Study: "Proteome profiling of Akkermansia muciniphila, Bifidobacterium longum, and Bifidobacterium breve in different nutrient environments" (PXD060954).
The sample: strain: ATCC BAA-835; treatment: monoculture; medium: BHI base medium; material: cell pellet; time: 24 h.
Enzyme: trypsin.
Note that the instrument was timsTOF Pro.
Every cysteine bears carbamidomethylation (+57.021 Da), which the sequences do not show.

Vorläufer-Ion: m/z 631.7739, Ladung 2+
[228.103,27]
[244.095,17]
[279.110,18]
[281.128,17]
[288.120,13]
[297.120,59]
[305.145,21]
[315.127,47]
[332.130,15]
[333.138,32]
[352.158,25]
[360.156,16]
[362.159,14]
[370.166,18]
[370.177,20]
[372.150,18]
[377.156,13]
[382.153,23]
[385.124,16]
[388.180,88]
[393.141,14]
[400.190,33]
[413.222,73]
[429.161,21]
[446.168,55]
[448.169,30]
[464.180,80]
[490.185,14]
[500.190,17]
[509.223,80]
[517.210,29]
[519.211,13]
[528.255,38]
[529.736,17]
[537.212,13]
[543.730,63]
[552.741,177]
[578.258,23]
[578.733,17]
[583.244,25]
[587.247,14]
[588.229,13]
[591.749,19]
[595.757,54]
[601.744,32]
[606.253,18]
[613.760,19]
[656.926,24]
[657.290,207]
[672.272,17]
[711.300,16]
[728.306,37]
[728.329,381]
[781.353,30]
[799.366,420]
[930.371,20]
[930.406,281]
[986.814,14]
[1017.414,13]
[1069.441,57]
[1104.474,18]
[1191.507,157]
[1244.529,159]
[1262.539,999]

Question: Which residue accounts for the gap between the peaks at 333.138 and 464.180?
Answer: For a gap of 131.042, the match is methionine (M), with residue mass 131.040.

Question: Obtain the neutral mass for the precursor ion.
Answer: The value is 1261.533 Da, the product of (m/z − 1.00728) and 2.

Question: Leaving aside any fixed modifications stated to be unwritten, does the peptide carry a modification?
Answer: Modifications to report: none.

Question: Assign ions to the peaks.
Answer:
- y3 +HTR, 413.222
- y4 +D, 528.255
- y5 +E, 657.290
- y6 +A, 728.329
- y7 +A, 799.366
- y7^2+, 400.190
- y8 +M, 930.406
- y9^2+ +S, 509.223
- y10 +S, 1104.474
- y10^2+, 552.741
- y11 +S, 1191.507
- b4, 333.138
- b5 +M, 464.180
- b7 +AA, 606.253
- y6-NH3, 711.300
- y7-H2O, 781.353
- y10-H2O^2+, 543.730
- y11-H2O^2+, 587.247
- b4-H2O, 315.127
- b5-H2O, 446.168
- b6-H2O, 517.210
- a4, 305.145
- a7, 578.258
- parent, 1262.539
- int. SSSM, 393.141

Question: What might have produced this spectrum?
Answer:
- ASSSMAAEDHTR - 0.99

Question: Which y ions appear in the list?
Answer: y3, y4, y5, y6, y7, y8, y9, y10 and y11.

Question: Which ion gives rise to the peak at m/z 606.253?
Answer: mz=606.253; ion=b7; description=the first 7 residues (ASSSMAA), charge 1+

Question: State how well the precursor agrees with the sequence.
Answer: Compared with the calculated m/z (631.7751), the error amounts to -2.0 ppm.